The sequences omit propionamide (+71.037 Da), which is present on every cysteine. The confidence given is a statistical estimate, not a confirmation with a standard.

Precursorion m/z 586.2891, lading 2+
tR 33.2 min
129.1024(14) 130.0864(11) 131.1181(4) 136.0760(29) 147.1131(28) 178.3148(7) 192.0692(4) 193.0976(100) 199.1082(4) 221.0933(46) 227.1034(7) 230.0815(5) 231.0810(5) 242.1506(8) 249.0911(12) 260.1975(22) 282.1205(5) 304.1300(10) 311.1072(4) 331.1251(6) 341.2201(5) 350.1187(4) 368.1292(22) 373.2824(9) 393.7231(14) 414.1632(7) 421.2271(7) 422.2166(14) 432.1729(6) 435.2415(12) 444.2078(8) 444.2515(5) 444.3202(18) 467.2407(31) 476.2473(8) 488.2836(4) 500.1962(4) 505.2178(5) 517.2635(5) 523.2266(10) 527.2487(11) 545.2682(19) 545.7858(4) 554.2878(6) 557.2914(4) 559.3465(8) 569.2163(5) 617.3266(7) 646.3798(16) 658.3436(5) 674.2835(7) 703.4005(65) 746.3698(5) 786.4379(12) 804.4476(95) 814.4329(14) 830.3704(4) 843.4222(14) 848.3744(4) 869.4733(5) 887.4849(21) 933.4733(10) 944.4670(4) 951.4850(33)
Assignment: GYM(ox)TGSDALIK
Match probability: 99%
PTMs: oxidation on M3
Chemical formula: C50H82N12O18S
Precursor error: +3.9 ppm
Matched intensity: 73%
Measured neutral mass: 1170.564 Da
Order not shown by the fragments: G1-Y2
Interpreted peaks: y1-H2O+ (129.1024), y1-NH3+ (130.0864), imm. Y (136.0760), y1+ (147.1131), a2+ (193.0976), b2+ (221.0933), internal M(ox)T-H2O (231.0810), internal M(ox)T (249.0911), y2+ (260.1975), b3-CH4SO+ (304.1300), internal YM(ox) (311.1072), internal GSDA (331.1251), b3-H2O+ (350.1187), b3+ (368.1292), y3+ (373.2824), y8-H2O++ (393.7231), y4+ (444.3202), y9-H2O++ (467.2407), y9++ (476.2473), parent-CH4SO++ (554.2878), y5+ (559.3465), y6+ (646.3798), y7+ (703.4005), y8-H2O+ (786.4379), y8+ (804.4476), y9-CH4SO+ (887.4849), y9-H2O+ (933.4733), y9+ (951.4850)

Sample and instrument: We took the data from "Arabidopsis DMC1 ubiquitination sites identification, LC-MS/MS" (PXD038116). Experimental condition: organism: Arabidopsis thaliana; material: recombinant DMC1 protein purified from Escherichia coli; treatment: in vitro ubiquitination assay. Digestion: trypsin. MS instrument: Orbitrap Fusion Lumos.